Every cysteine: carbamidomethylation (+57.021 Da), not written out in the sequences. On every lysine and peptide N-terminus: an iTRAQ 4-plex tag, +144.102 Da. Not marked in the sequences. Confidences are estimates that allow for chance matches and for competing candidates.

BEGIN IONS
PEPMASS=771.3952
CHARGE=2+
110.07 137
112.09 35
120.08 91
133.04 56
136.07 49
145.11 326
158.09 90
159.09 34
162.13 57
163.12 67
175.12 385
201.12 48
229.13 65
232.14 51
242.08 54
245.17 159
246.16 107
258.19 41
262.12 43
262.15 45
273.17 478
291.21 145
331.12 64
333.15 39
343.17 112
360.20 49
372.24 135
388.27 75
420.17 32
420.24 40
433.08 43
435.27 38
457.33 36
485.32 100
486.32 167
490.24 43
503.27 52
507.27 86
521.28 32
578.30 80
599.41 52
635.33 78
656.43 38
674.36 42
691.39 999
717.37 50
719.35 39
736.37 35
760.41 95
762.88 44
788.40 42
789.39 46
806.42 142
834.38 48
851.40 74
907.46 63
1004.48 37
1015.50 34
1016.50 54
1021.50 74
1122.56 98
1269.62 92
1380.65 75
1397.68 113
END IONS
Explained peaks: y_1 +R at 175.12 | y_2 +A at 246.16 | y_3 +N at 360.20 | y_4 +F at 507.27 | y_5 +A at 578.30 | y_6 +L at 691.39 | y_7 +N(deam) at 806.42 | y_8 +T at 907.46 | y_9 +N at 1021.50 | y_10 +T at 1122.56 | y_11 +F at 1269.62 | b_1 +Q at 273.17 | b_2 +F at 420.24 | b_3 +T at 521.28 | b_4 +N at 635.33 | b_5 +T at 736.37 | b_6 +N(deam) at 851.40 | y_1-NH3 at 158.09 | y_2-NH3 at 229.13 | y_3-NH3 at 343.17 | y_4-NH3 at 490.24 | y_6-NH3 at 674.36 | y_7-NH3 at 789.39 | y_9-NH3 at 1004.48 | b_3-H2O at 503.27 | b_5-NH3 at 719.35 | b_6-NH3 at 834.38 | a_1 at 245.17 | precursor-NH3(2+) at 762.88 | internal-FN at 262.12 | internal-NTN(deam) at 331.12 | internal-AFN at 333.15 | imm(R-NH3) at 112.09 | imm(F) at 120.08 | tag ion at 145.11
Possible peptides:
1. QFTNTN(deam)LAFNAR | very strong
Molecular formula: C65[13C]3H104N19[15N]O21 | Theoretical neutral mass: 1540.7756 Da | Precursor error: +0.2 ppm | Backbone bonds with an ion: 11 of 11 | Organism: Mus musculus | Neutral mass: 1540.776 Da | Residues whose order the peaks leave open: none

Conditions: Sample organism: Mus musculus. Recorded for this sample: material: sperm; itraq mix: Cmtm4 knockout and wild type. Enzymatic digestion was performed using trypsin. Mass spectrometer used: Q Exactive.